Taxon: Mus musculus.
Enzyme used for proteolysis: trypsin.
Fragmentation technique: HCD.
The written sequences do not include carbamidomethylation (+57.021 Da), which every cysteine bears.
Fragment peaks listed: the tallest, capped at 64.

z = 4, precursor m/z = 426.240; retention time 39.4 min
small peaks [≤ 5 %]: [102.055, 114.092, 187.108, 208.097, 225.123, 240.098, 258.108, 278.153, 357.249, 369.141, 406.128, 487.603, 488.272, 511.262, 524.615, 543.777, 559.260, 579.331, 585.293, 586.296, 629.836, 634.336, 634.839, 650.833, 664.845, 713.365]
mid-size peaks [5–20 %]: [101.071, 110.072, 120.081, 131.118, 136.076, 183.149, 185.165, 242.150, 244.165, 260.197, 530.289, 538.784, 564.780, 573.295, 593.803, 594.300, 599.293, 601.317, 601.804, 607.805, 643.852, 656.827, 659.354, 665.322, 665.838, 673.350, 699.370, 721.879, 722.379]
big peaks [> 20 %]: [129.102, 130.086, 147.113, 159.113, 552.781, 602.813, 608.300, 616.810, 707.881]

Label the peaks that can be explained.
  147.113 y1 +K
  260.197 y2 +I
  357.249 y3 +P
  487.603 y13 3+
  530.289 y14 3+ +Q
  242.150 b2 +IQ
  629.836 b11 2+
  673.350 b12 2+ +S
  721.879 b13 2+ +P
  129.102 y1-H2O
  130.086 y1-NH3
  225.123 b2-NH3
  713.365 b13-NH3 2+
  101.071 immonium Q
  102.055 immonium E
  136.076 immonium Y
  722.379 b13 2+ isotope

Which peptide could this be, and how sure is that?
- IQEQYRRIGGGSPIK (high)